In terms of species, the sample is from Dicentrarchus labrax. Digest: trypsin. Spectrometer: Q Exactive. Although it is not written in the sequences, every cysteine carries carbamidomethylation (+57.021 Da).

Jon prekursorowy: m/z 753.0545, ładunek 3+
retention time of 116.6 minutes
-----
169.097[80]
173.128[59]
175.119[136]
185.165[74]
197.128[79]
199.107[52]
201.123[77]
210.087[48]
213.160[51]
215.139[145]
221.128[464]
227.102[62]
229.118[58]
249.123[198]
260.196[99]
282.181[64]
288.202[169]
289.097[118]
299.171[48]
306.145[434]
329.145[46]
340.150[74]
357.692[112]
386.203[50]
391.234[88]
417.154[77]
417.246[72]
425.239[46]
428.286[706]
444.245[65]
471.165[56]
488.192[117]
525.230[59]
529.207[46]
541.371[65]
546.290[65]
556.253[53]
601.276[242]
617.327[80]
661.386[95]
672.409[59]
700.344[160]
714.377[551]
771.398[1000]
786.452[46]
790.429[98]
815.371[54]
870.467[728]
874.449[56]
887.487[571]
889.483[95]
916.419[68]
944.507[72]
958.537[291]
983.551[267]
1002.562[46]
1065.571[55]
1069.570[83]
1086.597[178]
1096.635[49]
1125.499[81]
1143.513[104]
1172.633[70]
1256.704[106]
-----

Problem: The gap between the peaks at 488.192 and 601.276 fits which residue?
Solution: With a residue mass of 113.084, leucine or isoleucine (L/I) matches the gap of 113.084.

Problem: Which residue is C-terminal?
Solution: Arginine (R)

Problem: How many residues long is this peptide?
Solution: Residue count: 22.

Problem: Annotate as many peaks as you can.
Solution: 175.119 [y1+]; 288.202 [y2+]; 417.246 [y3+]; 546.290 [y4+]; 617.327 [y5+]; 714.377 [y6+]; 357.692 [y6++]; 771.398 [y7+]; 386.203 [y7++]; 870.467 [y8+]; 983.551 [y9+]; 1096.635 [y10+]; 289.097 [b3+]; 417.154 [b4+]; 488.192 [b5+]; 601.276 [b6+]; 700.344 [b7+]; 815.371 [b8+]; 916.419 [b9+]; 471.165 [b5-NH3+]; 1143.513 [b12-H2O+]; 169.097 [int PA]; 173.128 [int SL-CO]; 185.165 [int IV-CO]; 201.123 [int SL]; 213.160 [int IV]

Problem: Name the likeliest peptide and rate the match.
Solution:
#1 AGCQAIVDTGTSLIVGPAEEIR | 99%
Probably mixed in: TFGLQATNMLPALK (2+, m/z 752.91): 249.123 [b2+]; 260.196 [y2+]; 306.145 [b3+]; 428.286 [y4+]; 541.371 [y5+]; 672.409 [y6+]; 786.452 [y7+]; 958.537 [y9+]; 1086.597 [y10+]; 1256.704 [y12+]